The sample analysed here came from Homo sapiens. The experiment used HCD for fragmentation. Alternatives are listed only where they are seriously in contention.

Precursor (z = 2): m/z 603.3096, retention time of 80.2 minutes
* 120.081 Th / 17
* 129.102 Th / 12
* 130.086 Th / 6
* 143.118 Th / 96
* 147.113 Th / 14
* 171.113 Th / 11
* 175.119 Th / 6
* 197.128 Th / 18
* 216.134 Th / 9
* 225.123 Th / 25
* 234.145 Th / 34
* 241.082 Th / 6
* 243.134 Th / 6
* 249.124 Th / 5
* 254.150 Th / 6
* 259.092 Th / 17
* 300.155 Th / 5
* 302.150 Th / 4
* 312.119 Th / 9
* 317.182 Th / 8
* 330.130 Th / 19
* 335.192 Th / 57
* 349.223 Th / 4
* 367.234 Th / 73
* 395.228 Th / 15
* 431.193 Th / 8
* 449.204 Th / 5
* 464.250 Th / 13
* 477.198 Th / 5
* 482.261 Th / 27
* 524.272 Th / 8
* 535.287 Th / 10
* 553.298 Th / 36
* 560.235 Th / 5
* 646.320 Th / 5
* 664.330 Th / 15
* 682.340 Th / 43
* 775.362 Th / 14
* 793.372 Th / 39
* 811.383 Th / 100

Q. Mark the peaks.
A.
  147.113 y1 +K
  234.145 y2 +S
  335.192 y3 +T
  482.261 y4 +F
  553.298 y5 +A
  682.340 y6 +E
  811.383 y7 +E
  225.123 b2 +(pyro)-QL
  395.228 b4 +GI
  524.272 b5 +E
  129.102 y1-H2O
  130.086 y1-NH3
  216.134 y2-H2O
  317.182 y3-H2O
  464.250 y4-H2O
  535.287 y5-H2O
  664.330 y6-H2O
  793.372 y7-H2O
  197.128 a2
  254.150 a3
  367.234 a4
  143.118 internal LG-CO
  171.113 internal LG
  241.082 internal EE-H2O
  243.134 internal IE
  249.124 internal FT
  259.092 internal EE
  300.155 internal GIE
  312.119 internal EEA-H2O
  330.130 internal EEA
  449.204 internal EAFT
  477.198 internal EEAF
  120.081 imm(F)

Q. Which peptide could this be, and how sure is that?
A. {"(pyro)-QLGIEEAFTSK": 0.99}